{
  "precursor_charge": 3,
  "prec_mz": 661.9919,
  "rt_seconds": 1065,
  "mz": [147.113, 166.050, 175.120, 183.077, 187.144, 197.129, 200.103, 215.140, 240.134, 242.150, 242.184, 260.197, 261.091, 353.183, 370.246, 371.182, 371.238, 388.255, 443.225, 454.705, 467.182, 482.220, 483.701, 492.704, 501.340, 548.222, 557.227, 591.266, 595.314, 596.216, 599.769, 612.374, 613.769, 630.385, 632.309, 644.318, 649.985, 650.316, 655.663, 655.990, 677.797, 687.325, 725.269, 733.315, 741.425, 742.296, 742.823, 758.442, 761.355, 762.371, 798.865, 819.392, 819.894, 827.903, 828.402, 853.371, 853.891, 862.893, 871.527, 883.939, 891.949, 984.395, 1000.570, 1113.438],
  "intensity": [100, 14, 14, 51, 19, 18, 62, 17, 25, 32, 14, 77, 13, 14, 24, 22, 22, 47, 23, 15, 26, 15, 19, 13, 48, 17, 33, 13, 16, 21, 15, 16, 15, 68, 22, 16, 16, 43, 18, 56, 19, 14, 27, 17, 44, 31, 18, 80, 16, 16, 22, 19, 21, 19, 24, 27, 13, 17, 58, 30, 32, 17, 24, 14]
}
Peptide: AQKDEEKMEIQEIQLK with an aluminium ion in place of three protons (+23.958 Da); the site is not settled
Posterior probability: 90%
Source protein: Tropomyosin alpha-1 chain (TPM1, P09493); Location: 134-149; Species: Homo sapiens; Measured neutral mass: 1982.954 Da
Fragment annotation: 147.113 -> y1; 183.077 -> b2-17; 200.103 -> b2; 242.150 -> internal IQ; 260.197 -> y2; 261.091 -> internal ME; 370.246 -> y3-18; 388.255 -> y3; 467.182 -> b4; 483.701 -> b8-18^2+; 492.704 -> b8^2+; 501.340 -> y4; 548.222 -> b9-18^2+; 557.227 -> b9^2+; 612.374 -> y5-18; 613.769 -> b10^2+; 630.385 -> y5; 655.990 -> precursor-18^3+; 677.797 -> b11^2+; 725.269 -> b6; 733.315 -> b12-18^2+; 758.442 -> y6; 798.865 -> b13^2+; 819.894 -> y13-18^2+; 853.371 -> b7; 853.891 -> b14-18^2+; 862.893 -> b14^2+; 871.527 -> y7; 883.939 -> y14-18^2+; 984.395 -> b8; 1000.570 -> y8; 1113.438 -> b9

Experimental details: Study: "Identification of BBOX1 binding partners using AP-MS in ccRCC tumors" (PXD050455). Source species: Homo sapiens. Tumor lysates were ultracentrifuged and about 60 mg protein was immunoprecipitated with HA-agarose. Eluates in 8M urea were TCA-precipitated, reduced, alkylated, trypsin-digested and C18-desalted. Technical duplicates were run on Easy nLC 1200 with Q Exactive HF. For digestion, trypsin was used. Fragmentation: HCD; instrument: Q Exactive HF.